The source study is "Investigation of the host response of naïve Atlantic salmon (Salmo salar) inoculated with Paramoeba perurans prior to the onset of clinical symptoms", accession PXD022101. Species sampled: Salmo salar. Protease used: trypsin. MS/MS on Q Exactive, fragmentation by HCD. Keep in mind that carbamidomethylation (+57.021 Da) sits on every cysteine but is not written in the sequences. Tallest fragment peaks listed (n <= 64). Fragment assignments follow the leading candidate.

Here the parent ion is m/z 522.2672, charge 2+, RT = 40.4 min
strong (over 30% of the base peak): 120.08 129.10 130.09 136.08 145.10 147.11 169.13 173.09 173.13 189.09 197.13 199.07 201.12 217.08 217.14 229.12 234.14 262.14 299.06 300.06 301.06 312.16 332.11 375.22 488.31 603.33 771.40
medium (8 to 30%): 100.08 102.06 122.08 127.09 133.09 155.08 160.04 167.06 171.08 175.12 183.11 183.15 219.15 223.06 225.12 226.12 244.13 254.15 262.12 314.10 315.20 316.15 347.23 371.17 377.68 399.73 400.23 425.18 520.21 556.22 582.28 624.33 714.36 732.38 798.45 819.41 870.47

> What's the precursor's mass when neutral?
Multiplying (m/z − 1.00728) by 2 gives a neutral mass of 1042.520 Da.

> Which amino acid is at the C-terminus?
K = lysine.

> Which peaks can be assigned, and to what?
y1 +K	147.11
y2 +D	262.14
y3 +L	375.22
y4 +I	488.31
y5 +D	603.33
y6 +E	732.38
y7 +S	819.41
b2 +[Gln->pyro-Glu]-QL	225.12
b3 +S	312.16
b5 +ED	556.22
y1-H2O	129.10
y1-NH3	130.09
y2-H2O	244.13
y6-H2O	714.36
a2	197.13
int SED-H2O	314.10
int SED	332.11
imm(E)	102.06

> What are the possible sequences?
[Gln->pyro-Glu]-QLSEDILDK (confidence 99%)
Probably co-isolated: ATVFNYLSK, 2+, precursor 521.78. Ions: b2 173.09, y2 234.14, y3 347.23, y5 624.33, y6 771.40, y7 870.47